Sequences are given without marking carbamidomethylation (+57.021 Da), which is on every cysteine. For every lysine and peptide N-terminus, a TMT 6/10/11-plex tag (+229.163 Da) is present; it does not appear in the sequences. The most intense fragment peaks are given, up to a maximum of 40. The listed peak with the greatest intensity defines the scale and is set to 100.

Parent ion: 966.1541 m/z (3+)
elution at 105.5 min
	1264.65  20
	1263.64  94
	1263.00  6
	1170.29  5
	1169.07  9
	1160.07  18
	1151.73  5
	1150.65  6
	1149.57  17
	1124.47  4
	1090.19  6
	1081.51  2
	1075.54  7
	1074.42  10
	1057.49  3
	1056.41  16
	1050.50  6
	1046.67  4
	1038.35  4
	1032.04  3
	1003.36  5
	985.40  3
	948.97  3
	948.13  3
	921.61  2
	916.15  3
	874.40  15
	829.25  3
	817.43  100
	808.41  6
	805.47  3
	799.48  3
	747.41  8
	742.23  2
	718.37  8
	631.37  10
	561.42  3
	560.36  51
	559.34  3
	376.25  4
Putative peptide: LQYISSEVNPPSDETDSSSAPSK (confidence 99%)
Modified residues: only the fixed ones
Calculated monoisotopic mass: 2895.4391 Da
Precursor error: +0.5 ppm
Explained intensity: 82%
Bonds covered: 11 of 22
Protein: Eukaryotic translation initiation factor 4 gamma 2 (EIF4G2, P78344)
Species: Homo sapiens
Measured neutral mass: 2895.440 Da
Termini: one end was not made by the enzyme
Order not fixed by the main ion series: L1-I4, P10-S17, P21-S22
Assignments:
376.25: y1+
560.36: y3+
561.42: y3+ isotope
631.37: y4+
718.37: y5+
747.41: b4+
805.47: y6+
808.41: y14-H2O++
817.43: y14++
874.40: y15++ or y7-H2O+
921.61: b6+
1032.04: y18++
1046.67: b17++
1050.50: b7+
1090.19: b18++
1124.47: b19-H2O++
1149.57: b8+
1150.65: b8+ isotope
1160.07: b20-H2O++
1169.07: b20++
1263.64: b9+
1264.65: b9+ isotope

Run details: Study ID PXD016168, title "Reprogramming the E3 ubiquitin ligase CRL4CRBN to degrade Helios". The sample under study is from Homo sapiens. The sample: run type: fraction series; strain: Jurkat; material: cells; health: T-cell acute lymphoblastic leukemia cell line; time: 4 hours; tmt channels: vehicle (DMSO) x3, ALV1 1 µM, ALV2 1 µM; fraction: 2. Digestion of the proteins employed trypsin. The peptide ions were fragmented by CID; the mass spectrometer was Orbitrap Fusion Lumos. Low-resolution MS/MS; allow 0.5 m/z on fragment masses.